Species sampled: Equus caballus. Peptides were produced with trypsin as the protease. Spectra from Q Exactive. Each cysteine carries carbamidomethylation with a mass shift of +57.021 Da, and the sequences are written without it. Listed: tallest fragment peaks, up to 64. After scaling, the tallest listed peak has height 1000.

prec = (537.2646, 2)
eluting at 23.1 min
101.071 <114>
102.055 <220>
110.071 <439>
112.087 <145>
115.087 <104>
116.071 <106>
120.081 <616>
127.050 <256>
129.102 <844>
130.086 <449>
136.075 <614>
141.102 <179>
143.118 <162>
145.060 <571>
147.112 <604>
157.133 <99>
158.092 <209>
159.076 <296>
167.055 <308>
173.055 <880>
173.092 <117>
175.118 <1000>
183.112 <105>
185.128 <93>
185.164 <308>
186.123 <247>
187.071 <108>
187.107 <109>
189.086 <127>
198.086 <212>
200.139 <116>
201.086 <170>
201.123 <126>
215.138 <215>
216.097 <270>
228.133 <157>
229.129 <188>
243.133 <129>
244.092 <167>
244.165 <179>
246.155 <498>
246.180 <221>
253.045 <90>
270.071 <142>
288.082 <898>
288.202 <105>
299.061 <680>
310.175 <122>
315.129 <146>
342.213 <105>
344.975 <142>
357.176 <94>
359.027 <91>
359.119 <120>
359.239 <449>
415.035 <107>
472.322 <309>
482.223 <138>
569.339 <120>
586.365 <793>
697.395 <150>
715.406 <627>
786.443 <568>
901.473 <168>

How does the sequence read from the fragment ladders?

The precursor sits at m/z 537.2646 with charge 2+, so the neutral mass is 1072.515 Da.

The y series goes from the C-terminus, and its starting value is water plus a proton (19.018):
y1 175.118: +156.100 = R
y2 246.155: +71.037 = A
y3 359.239: +113.084 = L/I
y4 472.322: +113.083 = L/I
y5 586.365: +114.043 = N
y6 715.406: +129.041 = E
y7 786.443: +71.037 = A
y8 901.473: +115.030 = D
Delta mass, final y ion to intact peptide (MH+): 172.05 = a mass that would fit D + G

The b-ion series, read from the N-terminus, with a start of 1.007 (one proton):
b2 173.055: +172.048 = a mass that would fit D + G
b3 288.082: +115.027 = D
b4 359.119: +71.037 = A

So far the sequence reads {172.048}DAENLLAR, with masses in place of the unread parts. Each L may be isoleucine.

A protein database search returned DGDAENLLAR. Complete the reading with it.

DG accounts for the 172.048 gap (calc. 172.048).
Total: 1072.515 Da calculated, 1072.515 Da from the precursor.

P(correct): 99%
Labelled peaks: 102.055 (imm(E)), 112.087 (imm(R-NH3)), 145.060 (a2), 157.133 (internal LA-CO), 158.092 (y1-NH3), 159.076 (internal DA-CO), 173.055 (b2), 173.092 (internal AE-CO), 175.118 (y1), 185.128 (internal LA), 187.071 (internal DA), 200.139 (internal NL-CO), 201.086 (internal AE), 216.097 (internal EN-CO), 228.133 (internal NL), 229.129 (y2-NH3), 244.092 (internal EN), 246.155 (y2), 270.071 (b3-H2O), 288.082 (b3), 315.129 (internal AEN), 342.213 (y3-NH3), 357.176 (internal ENL), 359.119 (b4), 359.239 (y3), 472.322 (y4), 569.339 (y5-NH3), 586.365 (y5), 697.395 (y6-H2O), 715.406 (y6), 786.443 (y7), 901.473 (y8)